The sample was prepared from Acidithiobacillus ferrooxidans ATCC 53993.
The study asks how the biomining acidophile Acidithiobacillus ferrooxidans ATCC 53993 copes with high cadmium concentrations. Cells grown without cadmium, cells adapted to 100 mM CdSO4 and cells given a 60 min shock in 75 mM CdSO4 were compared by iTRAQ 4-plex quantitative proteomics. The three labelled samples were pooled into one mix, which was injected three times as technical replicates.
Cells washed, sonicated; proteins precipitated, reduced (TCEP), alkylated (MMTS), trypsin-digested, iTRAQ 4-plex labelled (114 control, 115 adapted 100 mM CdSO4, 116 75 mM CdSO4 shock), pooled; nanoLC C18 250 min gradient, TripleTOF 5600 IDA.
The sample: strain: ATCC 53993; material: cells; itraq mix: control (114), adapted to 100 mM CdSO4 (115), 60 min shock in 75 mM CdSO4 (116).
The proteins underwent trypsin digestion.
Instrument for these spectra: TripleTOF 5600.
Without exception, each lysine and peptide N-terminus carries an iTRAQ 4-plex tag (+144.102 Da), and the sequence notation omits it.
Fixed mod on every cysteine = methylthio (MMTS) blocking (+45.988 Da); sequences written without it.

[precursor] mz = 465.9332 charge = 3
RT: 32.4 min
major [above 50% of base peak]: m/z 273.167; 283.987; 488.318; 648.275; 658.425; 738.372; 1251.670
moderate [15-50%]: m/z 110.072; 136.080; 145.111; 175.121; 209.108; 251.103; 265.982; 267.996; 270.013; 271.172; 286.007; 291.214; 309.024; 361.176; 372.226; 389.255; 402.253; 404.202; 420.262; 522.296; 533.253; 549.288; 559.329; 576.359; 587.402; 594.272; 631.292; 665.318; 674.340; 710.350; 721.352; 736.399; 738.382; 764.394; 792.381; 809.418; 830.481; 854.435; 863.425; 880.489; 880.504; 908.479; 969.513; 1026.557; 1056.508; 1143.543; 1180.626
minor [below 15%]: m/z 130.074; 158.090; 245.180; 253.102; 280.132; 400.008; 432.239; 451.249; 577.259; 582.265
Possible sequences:
1. AHGRGDAVVTLR, probability 99%
Chemical formula: C56[13C]3H102N21[15N]O17 | Calculated mass: 1394.7864 Da | Bonds covered: 7 of 11 | Residues whose order the peaks leave open: A1-H2, G3-R4, G5-D6, T10-L11
Matched peaks: y6 = 658.43, b6 = 738.37, y4 = 488.32, b8 = 908.48, y1 = 175.12, y10-17 = 1026.56, b7 = 809.42, y10^2+ = 522.30, imm(H) = 110.07, y8 = 830.48, b7-17 = 792.38, b6-17^2+ = 361.18, y3 = 389.26, b6-17 = 721.35, y3-17 = 372.23, y2-17 = 271.17, a8 = 880.49, y1-17 = 158.09
Another precursor seems to contribute: QMEDASSDYDREK (4+, m/z 466.22): y1 = 291.21, b3 = 533.25, y3 = 576.36, b4 = 648.28, y7 = 1056.51, y8 = 1143.54